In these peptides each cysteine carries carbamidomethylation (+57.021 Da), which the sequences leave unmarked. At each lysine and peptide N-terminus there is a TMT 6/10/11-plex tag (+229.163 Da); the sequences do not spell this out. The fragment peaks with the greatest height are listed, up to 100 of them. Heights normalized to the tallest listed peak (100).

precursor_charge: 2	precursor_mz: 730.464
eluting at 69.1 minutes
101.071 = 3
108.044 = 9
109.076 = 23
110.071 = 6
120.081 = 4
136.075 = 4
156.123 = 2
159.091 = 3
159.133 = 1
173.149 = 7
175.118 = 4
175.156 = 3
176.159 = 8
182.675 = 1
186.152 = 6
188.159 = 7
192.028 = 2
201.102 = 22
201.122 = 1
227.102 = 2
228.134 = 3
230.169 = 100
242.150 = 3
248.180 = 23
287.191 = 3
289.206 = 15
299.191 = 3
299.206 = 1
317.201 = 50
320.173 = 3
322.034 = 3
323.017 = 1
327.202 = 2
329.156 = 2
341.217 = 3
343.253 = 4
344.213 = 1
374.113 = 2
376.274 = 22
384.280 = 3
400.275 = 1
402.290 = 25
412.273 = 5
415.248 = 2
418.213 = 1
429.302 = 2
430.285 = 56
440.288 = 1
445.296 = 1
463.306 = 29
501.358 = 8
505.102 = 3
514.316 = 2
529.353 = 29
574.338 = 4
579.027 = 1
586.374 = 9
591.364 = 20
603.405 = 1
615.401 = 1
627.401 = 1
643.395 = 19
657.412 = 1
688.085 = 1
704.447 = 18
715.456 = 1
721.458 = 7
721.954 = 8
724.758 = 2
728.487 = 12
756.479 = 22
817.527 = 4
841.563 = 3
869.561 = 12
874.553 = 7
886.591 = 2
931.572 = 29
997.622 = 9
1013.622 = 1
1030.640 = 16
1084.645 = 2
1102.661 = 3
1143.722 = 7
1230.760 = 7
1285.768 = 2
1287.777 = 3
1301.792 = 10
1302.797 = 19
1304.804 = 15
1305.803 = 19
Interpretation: SIVGGLLQSK
Confidence in the match: 99%
Molecular formula: C60[13C]8H120N14[15N]2O18 | Theoretical neutral mass: 1458.9176 Da | Explained intensity: 68% | Cleavages seen: 9 of 9 | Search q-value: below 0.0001
Ion assignments: 376.274 [y1], 463.306 [y2], 591.364 [y3], 704.447 [y4], 817.527 [y5], 874.553 [y6], 931.572 [y7], 1030.640 [y8], 1143.722 [y9], 317.201 [b1], 430.285 [b2], 529.353 [b3], 586.374 [b4], 643.395 [b5], 756.479 [b6], 869.561 [b7], 997.622 [b8], 1084.645 [b9], 445.296 [y2-18], 574.338 [y3-17], 1013.622 [y8-17], 412.273 [b2-18], 289.206 [a1], 402.290 [a2], 501.358 [a3], 615.401 [a5], 728.487 [a6], 841.563 [a7], 721.458 [precursor-18(2+)], 721.954 [precursor-17(2+)], 228.134 [internal-GGL], 242.150 [internal-LQ], 327.202 [internal-IVGG], 341.217 [internal-GGLL], 101.071 [imm Q], 230.169 [intact tag]

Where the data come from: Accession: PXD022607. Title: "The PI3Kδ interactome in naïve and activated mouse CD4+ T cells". This sample is of Mus musculus origin. Affinity purification of biotin-tagged PI3K p110δ from primary mouse CD4+ T cells, compared with control purifications from BirA-only mice, identifies the p110δ interactome. Purifications from unstimulated and TCR-stimulated cells were compared, and the interactome of naïve CD4+ T cells was compared with that of IL-2-expanded T cell blasts. Three independent experiments were TMT10plex-labelled and pooled. The sample: material: CD4+ T cell blasts; extract: streptavidin affinity purification; mixed: p110δ-AviTag vs control pull-down, unstimulated vs TCR-stimulated. Proteolysis was carried out with trypsin. Fragmentation: HCD; instrument: Q Exactive Plus.